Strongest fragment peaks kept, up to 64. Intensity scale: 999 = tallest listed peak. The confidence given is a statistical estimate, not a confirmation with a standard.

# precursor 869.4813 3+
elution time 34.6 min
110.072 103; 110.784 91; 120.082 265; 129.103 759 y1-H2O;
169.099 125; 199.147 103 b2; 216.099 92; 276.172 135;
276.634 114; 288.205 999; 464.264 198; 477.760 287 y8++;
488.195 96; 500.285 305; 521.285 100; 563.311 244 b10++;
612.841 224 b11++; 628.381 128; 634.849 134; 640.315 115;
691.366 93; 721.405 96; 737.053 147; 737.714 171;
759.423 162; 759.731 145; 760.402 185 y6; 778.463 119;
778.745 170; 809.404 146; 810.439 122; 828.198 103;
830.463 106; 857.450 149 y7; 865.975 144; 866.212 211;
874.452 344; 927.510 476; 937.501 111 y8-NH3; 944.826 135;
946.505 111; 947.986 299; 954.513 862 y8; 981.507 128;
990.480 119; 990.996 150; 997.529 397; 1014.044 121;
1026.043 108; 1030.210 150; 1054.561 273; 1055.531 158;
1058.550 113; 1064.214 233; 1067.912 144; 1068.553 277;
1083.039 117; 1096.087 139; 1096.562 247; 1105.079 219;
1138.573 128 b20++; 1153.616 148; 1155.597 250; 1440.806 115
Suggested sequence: VVNRPVIAM[+15.9949]EVTDIVPPWNEAIK
Match confidence: 90%
Mods: oxidation on M9; Chemical formula: C118H192N30O34S; Calculated mass: 2605.3938 Da; Precursor mass error: +10.8 ppm; Cleavages seen: 7 of 22; Protein: CO dehydrogenase/acetyl-CoA synthase delta subunit (DEACI_1301, A0A8S0Y3A1); Neutral mass: 2605.422 Da; Stretches of unproven order: N3-E10, T12-V15, W18-E20, A21-K23
Another precursor seems to contribute: FKDKELDFSRIPAAEFVNTINNPAMKPDIR/4 at m/z 869.96, with 276.172 b2; 288.205 y2; 500.285 y4; 628.381 y5; 759.423 y6; 830.463 y7; 927.510 y8; 1155.597 y10

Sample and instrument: Derived from Acididesulfobacillus acetoxydans. Proteins were proteolysed with trypsin. Recorded with HCD fragmentation (instrument: Orbitrap Exploris 480).